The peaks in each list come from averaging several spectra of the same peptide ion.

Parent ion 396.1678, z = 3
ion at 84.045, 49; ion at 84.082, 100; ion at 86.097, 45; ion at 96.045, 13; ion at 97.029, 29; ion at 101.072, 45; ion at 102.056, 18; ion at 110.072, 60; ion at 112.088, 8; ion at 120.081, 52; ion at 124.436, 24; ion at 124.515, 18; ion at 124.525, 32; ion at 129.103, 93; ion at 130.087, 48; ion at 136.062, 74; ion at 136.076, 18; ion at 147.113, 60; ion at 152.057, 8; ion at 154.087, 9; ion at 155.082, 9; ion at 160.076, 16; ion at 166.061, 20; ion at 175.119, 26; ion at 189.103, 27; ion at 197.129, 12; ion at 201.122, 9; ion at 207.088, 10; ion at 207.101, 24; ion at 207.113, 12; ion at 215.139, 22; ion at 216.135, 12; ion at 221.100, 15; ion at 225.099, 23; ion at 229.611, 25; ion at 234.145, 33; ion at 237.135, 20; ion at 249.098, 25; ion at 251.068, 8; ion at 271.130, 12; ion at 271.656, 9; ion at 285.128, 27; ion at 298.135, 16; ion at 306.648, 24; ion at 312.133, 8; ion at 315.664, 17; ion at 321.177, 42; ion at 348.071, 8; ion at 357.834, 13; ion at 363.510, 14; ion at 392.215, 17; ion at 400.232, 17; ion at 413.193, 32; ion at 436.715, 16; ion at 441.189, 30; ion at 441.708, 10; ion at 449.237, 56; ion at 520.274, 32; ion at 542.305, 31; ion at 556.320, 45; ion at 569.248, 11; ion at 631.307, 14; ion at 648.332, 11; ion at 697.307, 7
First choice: S[Phospho]FSHQAGASSK
Confidence in the match: favoured
Also possible: SFS[Phospho]HQAGASSK, outside chance
The doubt is over which residue is modified.
Protein match: Small ribosomal subunit protein uS7 (rpsG, P02359) | Location: 161-171 | Protein's organism: Escherichia coli
Ion assignments for the leading candidate: [(147.11, "y1 +K"), (234.15, "y2 +S"), (321.18, "y3 +S"), (392.22, "y4 +A"), (449.24, "y5 +G"), (520.27, "y6 +A"), (648.33, "y7 +Q"), (436.72, "y9^2 +SH"), (129.10, "y1-H2O"), (130.09, "y1-NH3"), (216.14, "y2-H2O"), (631.31, "y7-NH3"), (315.66, "y7-H2O^2"), (441.19, "b4-H3PO4"), (221.10, "b4-H3PO4^2"), (569.25, "b5-H3PO4"), (285.13, "b5-H3PO4^2"), (697.31, "b7-H3PO4"), (363.51, "parent-H3PO4^3"), (84.05, "imm(Q-NH3)"), (84.08, "imm(K-NH3)"), (101.07, "imm(Q)"), (110.07, "imm(H)"), (120.08, "imm(F)")]

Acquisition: Species sampled: Escherichia coli. Peptides were fragmented with HCD.